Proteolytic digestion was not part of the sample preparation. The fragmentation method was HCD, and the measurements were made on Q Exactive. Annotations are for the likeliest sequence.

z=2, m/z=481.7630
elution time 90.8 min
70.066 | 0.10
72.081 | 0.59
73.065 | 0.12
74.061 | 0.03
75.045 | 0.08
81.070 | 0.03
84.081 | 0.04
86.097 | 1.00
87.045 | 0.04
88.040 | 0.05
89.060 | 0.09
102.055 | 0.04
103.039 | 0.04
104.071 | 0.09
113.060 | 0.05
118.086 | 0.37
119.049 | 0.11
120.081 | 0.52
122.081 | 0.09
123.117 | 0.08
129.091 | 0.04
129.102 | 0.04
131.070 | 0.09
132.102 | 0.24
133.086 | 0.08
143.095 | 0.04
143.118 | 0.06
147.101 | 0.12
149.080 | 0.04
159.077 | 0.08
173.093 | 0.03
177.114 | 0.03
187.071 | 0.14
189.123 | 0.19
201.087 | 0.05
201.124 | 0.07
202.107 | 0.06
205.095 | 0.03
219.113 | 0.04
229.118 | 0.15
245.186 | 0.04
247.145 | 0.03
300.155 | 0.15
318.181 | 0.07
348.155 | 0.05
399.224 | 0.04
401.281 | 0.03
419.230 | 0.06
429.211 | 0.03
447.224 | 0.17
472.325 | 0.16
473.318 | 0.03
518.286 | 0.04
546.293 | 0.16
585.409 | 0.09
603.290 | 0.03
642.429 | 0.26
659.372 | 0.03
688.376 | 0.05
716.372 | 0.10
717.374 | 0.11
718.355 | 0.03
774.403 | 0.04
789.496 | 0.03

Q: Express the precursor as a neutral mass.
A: Applying (m/z − 1.00728) × 2 yields 961.511 Da.

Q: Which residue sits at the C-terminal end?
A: Valine, V.

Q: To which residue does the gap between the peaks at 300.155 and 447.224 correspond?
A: The step is 147.069; phenylalanine (F) has residue mass 147.068 and matches it.

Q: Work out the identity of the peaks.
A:
mz,ion
72.081,V immonium
86.097,L/I immonium
88.040,D immonium
102.055,E immonium
118.086,y(1)
120.081,F immonium
159.077,int. DA-CO
173.093,int. EA-CO
187.071,int. DA
189.123,y(2)
201.087,int. EA
201.124,a(2)
219.113,int. AF
229.118,b(2)
247.145,int. FV
300.155,b(3)
318.181,int. AFV
348.155,int. EAF
399.224,y(4)-H2O
419.230,a(4)
429.211,b(4)-H2O
447.224,b(4)
546.293,b(5)
659.372,b(6)
774.403,b(7)

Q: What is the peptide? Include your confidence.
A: VEAFVIDAV, confident

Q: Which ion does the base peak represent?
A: The peak at m/z 86.097 comes from L/I immonium, that is, the immonium ion of leucine or isoleucine.

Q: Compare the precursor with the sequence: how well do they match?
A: The computed m/z is 481.7633; the error is therefore -0.6 ppm.

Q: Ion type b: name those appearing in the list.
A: b2, b3, b4, b5, b6 and b7.

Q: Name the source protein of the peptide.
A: Eukaryotic translation initiation factor 3 subunit M (EIF3M, Q7L2H7), residues 308 to 316.